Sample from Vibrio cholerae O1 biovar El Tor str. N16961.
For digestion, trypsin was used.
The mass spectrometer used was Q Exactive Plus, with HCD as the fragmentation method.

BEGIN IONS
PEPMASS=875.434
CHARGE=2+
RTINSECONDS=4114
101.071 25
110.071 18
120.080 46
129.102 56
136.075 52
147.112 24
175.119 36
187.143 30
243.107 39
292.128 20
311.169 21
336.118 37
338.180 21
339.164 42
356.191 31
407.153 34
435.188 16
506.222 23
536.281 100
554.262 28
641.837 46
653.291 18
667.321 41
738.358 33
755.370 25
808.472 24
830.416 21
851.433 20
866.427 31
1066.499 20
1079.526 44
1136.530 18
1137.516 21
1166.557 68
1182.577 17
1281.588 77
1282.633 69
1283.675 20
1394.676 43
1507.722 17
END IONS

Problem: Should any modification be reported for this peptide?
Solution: None to report.

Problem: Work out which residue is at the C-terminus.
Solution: The residue is arginine (R).

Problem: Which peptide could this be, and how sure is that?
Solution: QNLLDSGGNLAMPTYR, probability 0.99

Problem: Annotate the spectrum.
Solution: 101.071 a1; 136.075 immonium Y; 175.119 y1; 243.107 b2; 338.180 y2; 339.164 b3-17; 356.191 b3; 536.281 y4; 667.321 y5; 738.358 y6; 851.433 y7; 866.427 precursor-18^2; 1079.526 y10; 1166.557 y11; 1281.588 y12; 1394.676 y13

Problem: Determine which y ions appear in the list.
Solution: y1, y2, y4, y5, y6, y7, y10, y11, y12 and y13.